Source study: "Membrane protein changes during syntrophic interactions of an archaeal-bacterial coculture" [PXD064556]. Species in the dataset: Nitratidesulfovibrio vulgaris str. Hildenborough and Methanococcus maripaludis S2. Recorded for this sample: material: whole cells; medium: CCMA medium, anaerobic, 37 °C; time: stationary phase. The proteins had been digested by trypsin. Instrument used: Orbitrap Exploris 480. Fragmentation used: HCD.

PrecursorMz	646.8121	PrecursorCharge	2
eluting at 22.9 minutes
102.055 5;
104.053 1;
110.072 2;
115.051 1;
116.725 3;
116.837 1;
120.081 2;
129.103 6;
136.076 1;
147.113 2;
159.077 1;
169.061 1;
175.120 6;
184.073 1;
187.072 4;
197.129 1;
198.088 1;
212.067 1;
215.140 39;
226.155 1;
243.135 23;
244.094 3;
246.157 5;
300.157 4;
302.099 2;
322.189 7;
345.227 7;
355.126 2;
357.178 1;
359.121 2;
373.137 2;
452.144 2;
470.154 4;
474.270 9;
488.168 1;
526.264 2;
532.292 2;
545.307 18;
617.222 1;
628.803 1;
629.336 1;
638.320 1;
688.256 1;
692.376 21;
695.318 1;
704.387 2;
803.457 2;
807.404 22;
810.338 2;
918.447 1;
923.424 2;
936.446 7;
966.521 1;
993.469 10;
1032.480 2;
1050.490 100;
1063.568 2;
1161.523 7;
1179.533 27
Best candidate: IEGGEDFAEVAR 0.99
PTMs: none; Monoisotopic mass: 1291.6044 Da; Error: +4.0 ppm; Intensity explained: 84%; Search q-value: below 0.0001; Protein: Peptidyl-prolyl cis-trans isomerase C (ppiC, Q72C14); Protein's organism: Nitratidesulfovibrio vulgaris; Observed mass: 1291.610 Da; Order not fixed by the main ion series: none
Assigned peaks: imm E 102.055, int. GG 115.051, imm F 120.081, int. EG-CO 159.077, int. EG-H2O 169.061, y1 175.120, int. EG 187.072, a2 215.140, b2 243.135, int. EGG 244.094, y2 246.157, b3 300.157, int. GED 302.099, y3 345.227, b4 357.178, int. GGED 359.121, int. EGGE 373.137, y4 474.270, y5 545.307, y6 692.376, y7 807.404, y8 936.446, y9 993.469, y10-H2O 1032.480, y10 1050.490, y11-H2O 1161.523, y11 1179.533